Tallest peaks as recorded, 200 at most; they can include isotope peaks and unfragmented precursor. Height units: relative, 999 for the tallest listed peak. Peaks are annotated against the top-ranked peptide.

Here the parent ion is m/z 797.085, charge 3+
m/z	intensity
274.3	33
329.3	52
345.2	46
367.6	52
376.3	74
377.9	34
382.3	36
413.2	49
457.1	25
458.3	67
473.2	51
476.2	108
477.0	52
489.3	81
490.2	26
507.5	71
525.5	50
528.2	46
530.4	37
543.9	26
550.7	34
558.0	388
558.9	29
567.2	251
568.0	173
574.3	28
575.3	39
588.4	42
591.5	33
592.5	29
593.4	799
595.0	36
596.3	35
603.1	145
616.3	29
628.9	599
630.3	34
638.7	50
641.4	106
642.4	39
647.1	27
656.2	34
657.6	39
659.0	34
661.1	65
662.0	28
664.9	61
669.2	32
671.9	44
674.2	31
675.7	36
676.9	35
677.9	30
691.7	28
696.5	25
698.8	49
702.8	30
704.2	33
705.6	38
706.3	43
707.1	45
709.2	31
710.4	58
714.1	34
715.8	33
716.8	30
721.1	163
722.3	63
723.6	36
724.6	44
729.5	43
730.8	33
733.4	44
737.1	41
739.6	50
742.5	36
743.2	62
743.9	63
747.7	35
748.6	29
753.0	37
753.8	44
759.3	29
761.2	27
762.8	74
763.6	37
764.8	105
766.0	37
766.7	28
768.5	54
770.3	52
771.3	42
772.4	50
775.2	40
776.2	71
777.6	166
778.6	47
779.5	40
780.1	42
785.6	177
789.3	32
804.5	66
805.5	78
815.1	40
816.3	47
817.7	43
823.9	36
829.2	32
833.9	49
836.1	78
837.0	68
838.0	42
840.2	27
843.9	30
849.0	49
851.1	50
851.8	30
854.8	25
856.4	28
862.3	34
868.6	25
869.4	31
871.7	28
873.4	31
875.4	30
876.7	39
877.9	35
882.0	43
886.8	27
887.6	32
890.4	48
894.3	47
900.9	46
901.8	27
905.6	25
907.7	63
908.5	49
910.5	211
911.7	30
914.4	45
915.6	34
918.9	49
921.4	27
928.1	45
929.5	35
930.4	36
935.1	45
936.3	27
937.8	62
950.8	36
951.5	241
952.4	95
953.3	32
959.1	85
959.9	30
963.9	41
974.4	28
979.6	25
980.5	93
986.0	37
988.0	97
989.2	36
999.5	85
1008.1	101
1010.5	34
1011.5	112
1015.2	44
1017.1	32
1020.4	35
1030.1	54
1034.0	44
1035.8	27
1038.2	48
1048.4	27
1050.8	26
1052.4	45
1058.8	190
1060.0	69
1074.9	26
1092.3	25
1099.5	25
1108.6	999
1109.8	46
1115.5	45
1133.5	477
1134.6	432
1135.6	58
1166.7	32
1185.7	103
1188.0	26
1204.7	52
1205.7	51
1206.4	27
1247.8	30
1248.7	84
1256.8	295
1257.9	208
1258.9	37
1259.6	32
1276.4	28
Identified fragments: 345.2 y(3), 558.0 b(8)^2, 567.2 y(10)^2, 574.3 y(5), 593.4 b(9)^2, 603.1 y(11)^2, 628.9 b(10)^2, 641.4 b(5), 642.4 b(5) M+1, 777.6 b(13)^2, 804.5 b(6), 951.5 b(7), 952.4 b(7) M+1, 959.1 b(16)^2, 1058.8 b(18)^2, 1108.6 b(19)^2, 1133.5 y(10), 1134.6 y(10) M+1, 1185.7 b(9), 1256.8 b(10), 1257.9 b(10) M+1
Sequences that fit: {"[+229.1629]-GVAALYFYAAPEADFTQAVR": 0.99}
Modified residues: a TMT 6/10/11-plex tag on the N-terminus; Molecular formula: C109[13C]4H166N25[15N]O31; Calculated mass: 2388.2317 Da; Explained intensity: 41%; Bond coverage: 12 of 19; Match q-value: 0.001; Protein match: AP-3 complex subunit beta (PAPYR_3863, A0ABQ8URH9); Taxon: Paratrimastix pyriformis; Neutral mass: 2388.233 Da; Specificity: one end was not made by the enzyme; Order not fixed by the main ion series: G1-L5, P11-A13, D14-F15

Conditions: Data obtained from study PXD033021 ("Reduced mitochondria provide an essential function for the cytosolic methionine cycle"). organism=Paratrimastix pyriformis. Recorded for this sample: material: cells; tmt channels: differential centrifugation subcellular fractions (LOPIT). The protease here was trypsin. MS2 spectra: CID, acquired on Orbitrap Fusion. Fragment masses are of low resolution, good to about 0.5 m/z.